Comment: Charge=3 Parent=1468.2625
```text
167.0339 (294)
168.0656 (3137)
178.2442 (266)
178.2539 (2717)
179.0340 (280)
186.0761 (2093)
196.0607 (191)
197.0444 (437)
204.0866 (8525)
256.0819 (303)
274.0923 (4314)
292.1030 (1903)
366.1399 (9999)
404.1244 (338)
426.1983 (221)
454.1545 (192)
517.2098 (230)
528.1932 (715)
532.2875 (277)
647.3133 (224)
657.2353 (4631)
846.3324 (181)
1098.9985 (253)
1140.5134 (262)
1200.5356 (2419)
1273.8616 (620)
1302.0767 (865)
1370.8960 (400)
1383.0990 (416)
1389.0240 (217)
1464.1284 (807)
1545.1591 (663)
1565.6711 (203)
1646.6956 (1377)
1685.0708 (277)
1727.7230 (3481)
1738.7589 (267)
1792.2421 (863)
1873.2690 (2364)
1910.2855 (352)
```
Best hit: DQC[Carbamidomethyl]IVDDITYNVN[Glycan:HexNAc4Hex5NeuAc2]DTFHK via the M+1 peak - 90%
Calculated mass: 4400.7518 Da | Matched intensity: 73% | Bonds covered: 5 of 17 | Source protein: Fibronectin (FN1, P02751) | Protein positions: 516-533 | Protein's organism: Homo sapiens | Residues whose order the peaks leave open: D1-C3, V5-D7, I8-N13, T15-K18
Labelled peaks:
- 366.1399: ox HexHexNAc
- 204.0866: ox HexNAc
- 657.2353: ox HexHexNAcNeuAc
- 274.0923: ox NeuAc-H2O
- 168.0656: ox HexNAc-2H2O
- 1200.5356: Y1^2+
- 186.0761: ox HexNAc-H2O
- 292.1030: ox NeuAc
- 1302.0767: Y2^2+
- 1464.1284: Y4^2+
- 528.1932: ox Hex2HexNAc
- 1545.1591: Y5^2+
- 1383.0990: Y3^2+
- 404.1244: b3
- 532.2875: y4
- 1098.9985: Y0^2+
- 517.2098: b4
- 647.3133: y5
- 846.3324: b7

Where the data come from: Sample source (organism): Homo sapiens. Digestion enzyme: trypsin. Acquisition details: instrument Orbitrap Fusion Lumos, fragmentation HCD.